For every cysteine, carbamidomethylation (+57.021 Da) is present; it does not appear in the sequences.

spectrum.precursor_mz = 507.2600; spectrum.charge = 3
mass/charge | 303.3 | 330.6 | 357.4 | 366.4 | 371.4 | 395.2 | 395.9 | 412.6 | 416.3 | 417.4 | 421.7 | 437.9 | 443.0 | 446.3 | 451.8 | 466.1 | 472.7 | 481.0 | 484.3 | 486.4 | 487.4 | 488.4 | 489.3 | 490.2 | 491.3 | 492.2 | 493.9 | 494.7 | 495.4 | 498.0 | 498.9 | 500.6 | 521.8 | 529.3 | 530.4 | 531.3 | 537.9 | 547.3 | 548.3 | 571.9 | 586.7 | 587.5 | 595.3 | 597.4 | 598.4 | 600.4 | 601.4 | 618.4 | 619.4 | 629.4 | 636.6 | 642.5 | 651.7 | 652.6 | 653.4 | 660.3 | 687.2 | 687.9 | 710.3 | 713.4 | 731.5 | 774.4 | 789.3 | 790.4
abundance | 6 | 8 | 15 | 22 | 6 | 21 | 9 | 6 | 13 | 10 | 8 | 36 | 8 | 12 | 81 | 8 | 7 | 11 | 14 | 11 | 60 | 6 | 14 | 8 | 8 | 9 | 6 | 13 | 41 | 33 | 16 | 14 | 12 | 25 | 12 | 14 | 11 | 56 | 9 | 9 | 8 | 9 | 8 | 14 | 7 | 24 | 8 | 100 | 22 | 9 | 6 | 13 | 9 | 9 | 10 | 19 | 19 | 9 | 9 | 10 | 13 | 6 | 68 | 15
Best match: KMEAAEEIATDLAK - 99%
Calculated mass: 1518.7600 Da
Mass error: -1.2 ppm
Explained intensity: 56%
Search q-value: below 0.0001
Peak annotations: 618.4 [y6+]; 451.8 [b8++]; 789.3 [b7+]; 487.4 [b9++]; 547.3 [y5+]; 495.4 [y9++]; 600.4 [y6-H2O+]; 619.4 [y6+ 13C]; 366.4 [y7++]; 395.2 [b7++]; 660.3 [b6+]; 790.4 [b7+ 13C]; 531.3 [b5+]; 731.5 [y7+]; 446.3 [y4+]; 537.9 [b10++]; 548.3 [y5+ 13C]; 595.3 [b11++]; 601.4 [y6-H2O+ 13C]; 330.6 [b6++]; 421.7 [y8-H2O++]

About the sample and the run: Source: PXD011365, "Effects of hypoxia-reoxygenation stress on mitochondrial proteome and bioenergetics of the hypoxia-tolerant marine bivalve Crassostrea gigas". The sample was obtained from Magallana gigas. The sample: material: gill mitochondria; extract: phosphoprotein-enriched mitochondrial proteins. Digestion of the proteins employed trypsin. Fragment m/z values are accurate only to about 0.5.